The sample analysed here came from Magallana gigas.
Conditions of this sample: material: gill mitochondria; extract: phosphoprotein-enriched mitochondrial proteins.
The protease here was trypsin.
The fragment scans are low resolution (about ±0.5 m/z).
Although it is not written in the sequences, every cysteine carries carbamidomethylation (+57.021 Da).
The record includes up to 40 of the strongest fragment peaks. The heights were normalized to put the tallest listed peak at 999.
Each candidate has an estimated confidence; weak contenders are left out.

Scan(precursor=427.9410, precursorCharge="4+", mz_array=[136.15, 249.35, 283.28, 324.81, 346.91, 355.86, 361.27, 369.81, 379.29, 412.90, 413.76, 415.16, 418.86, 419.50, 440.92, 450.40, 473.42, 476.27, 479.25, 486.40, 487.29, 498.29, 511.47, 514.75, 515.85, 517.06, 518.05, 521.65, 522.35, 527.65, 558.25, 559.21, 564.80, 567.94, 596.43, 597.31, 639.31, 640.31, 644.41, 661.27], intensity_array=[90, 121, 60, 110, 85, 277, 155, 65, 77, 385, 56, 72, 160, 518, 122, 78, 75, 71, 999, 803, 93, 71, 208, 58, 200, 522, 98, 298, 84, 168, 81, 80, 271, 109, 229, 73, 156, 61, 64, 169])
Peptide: CNDKGYFYYHVDK
Assignment confidence: 99%
Elemental formula: C78H105N19O23S
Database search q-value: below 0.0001
Measured neutral mass: 1707.735 Da
Order not fixed by the main ion series: D3-K4, V11-D12
Explained peaks: y3 +VDK 361.27; y4 +H 498.29; y5 +Y 661.27; y6++ +Y 412.90; y7++ +F 486.40; y7+++ 324.81; y8++ +Y 567.94; y9++ +G 596.43; y11+++ +DK 479.25; y12+++ +N 517.06; b6++ 369.81; b12+++ 521.65; b5-NH3 558.25; Y immonium 136.15